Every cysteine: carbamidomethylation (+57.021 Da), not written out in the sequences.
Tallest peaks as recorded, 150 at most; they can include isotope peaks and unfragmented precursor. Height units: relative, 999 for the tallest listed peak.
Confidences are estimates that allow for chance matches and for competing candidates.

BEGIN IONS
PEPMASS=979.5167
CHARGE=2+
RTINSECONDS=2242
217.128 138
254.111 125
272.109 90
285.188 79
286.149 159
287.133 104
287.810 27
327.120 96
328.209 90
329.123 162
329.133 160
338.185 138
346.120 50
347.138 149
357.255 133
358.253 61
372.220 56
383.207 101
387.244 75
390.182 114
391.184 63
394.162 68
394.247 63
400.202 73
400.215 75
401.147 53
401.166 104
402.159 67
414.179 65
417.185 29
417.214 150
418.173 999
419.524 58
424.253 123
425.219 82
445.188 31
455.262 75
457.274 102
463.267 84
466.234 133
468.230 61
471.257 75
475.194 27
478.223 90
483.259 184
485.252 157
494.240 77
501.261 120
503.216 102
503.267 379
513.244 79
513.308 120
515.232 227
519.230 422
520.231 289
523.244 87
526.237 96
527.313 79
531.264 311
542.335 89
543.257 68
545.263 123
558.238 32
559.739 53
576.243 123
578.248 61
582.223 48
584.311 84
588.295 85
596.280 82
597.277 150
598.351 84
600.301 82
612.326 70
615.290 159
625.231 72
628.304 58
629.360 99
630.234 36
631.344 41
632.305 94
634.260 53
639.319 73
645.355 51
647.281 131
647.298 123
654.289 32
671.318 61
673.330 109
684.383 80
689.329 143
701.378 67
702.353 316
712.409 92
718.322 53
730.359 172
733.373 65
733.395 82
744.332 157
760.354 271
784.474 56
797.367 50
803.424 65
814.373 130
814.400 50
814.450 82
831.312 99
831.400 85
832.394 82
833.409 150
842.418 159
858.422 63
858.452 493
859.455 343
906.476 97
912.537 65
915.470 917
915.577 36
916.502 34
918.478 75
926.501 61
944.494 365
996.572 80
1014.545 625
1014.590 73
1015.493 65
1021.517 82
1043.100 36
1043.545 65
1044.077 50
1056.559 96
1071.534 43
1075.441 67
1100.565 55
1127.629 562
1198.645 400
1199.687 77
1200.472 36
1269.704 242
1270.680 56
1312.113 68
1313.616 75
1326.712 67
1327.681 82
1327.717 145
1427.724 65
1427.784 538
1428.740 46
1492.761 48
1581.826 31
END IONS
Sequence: MTNAITGAAIVGGVCGQPIK
How sure: very strong
PTMs: only the fixed ones
Monoisotopic mass: 1957.0125 Da
Share of listed intensity explained: 46%
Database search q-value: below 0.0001
Protein: Shikimate dehydrogenase (NADP(+)) (aroE, B8GWW0)
Location: 1-20
Interpreted peaks: int TNA (287.13), b3-H2O (329.12), int CGQ (346.12), b3 (347.14), y3 (357.26), a4 (390.18), a4 isotope (391.18), b4-NH3 (401.15), b4 (418.17), int VCGQ (445.19), a5 (503.27), b5-H2O (513.24), b5 (531.26), y5 (542.34), b6-NH3 (615.29), b6 (632.31), b7-H2O (671.32), b7 (689.33), y6 (702.35), b8 (760.35), b9-NH3 (814.37), b9 (831.40), y8 (858.45), y8 isotope (859.46), y9 (915.47), b10 (944.49), y10 (1014.55), b11 (1043.55), b12 (1100.57), y11 (1127.63), y12 (1198.65), y13 (1269.70), y14 (1326.71), y15 (1427.78)

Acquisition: Sampled organism(s): Caulobacter vibrioides NA1000. Sample conditions: strain: NA1000; material: whole cells. Proteins were subjected to digestion with trypsin. Instrument for these spectra: timsTOF Pro.